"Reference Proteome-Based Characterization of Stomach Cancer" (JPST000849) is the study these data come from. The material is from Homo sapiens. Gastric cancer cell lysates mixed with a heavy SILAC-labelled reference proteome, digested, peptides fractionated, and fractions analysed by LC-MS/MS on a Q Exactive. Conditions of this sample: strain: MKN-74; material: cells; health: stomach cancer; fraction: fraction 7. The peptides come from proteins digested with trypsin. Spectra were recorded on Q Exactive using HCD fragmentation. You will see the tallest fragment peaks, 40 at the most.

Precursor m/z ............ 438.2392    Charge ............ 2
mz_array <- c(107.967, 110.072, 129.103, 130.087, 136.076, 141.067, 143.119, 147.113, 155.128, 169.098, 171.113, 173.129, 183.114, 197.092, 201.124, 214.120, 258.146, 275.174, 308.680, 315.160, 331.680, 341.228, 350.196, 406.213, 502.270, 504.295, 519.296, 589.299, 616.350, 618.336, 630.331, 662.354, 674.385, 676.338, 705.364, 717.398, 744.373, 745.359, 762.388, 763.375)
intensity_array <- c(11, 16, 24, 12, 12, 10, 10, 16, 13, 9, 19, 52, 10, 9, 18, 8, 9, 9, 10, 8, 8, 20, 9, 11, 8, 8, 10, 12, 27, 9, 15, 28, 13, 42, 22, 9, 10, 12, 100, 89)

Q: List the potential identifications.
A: IGSNYSVK[Label:13C(6)15N(2)] - 95%

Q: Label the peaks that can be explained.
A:
136.08 immonium Y
143.12 a2
155.13 y1
171.11 b2
258.15 b3
341.23 y3
504.30 y4
618.34 y5
705.36 y6
744.37 y7-H2O
745.36 y7-NH3
762.39 y7
Probable second peptide in the scan: GTTPLMQK [z=2] - y1 147.11, y2 275.17, y3 406.21, y4 519.30, y5 616.35, y6 717.40